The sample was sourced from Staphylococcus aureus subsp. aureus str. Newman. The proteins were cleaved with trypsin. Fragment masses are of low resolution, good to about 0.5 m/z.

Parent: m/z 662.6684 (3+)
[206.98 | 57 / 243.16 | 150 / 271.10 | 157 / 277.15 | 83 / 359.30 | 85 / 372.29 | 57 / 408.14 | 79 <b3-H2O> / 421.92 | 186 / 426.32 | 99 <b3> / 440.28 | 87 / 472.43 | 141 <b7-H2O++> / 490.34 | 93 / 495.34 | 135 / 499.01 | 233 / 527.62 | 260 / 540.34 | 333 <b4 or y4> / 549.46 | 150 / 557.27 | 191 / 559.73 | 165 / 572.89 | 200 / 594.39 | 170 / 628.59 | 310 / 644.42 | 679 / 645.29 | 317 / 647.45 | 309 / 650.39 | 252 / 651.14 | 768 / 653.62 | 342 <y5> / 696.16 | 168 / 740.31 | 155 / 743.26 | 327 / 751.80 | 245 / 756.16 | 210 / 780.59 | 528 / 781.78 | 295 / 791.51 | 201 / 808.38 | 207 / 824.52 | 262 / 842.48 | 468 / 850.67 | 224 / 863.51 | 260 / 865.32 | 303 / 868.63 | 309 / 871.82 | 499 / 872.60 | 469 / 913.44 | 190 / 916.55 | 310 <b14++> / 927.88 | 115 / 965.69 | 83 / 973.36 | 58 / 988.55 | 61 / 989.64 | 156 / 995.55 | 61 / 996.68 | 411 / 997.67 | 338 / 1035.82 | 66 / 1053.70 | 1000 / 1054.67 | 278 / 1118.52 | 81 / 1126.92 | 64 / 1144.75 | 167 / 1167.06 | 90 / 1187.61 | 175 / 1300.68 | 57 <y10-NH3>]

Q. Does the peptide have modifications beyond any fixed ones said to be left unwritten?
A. Yes. Modification list: a heavy SILAC label on K12, a heavy SILAC label on K13 and a heavy SILAC label on K15.

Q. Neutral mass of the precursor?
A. 1984.983 Da, i.e. (m/z − 1.00728) × 3.

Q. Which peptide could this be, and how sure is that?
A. DYFNEEYEQDLK(+8.01)K(+8.01)IK(+8.01) (prob. 0.98)

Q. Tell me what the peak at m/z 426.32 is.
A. Identity of m/z 426.32: b3 - the first 3 residues (DYF), charge 1+.

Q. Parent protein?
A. ATP-binding protein (AS572_11675, A0A454GWI4), residues 281 to 295.

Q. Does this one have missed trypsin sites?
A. It has none.

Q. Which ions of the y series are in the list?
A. y5.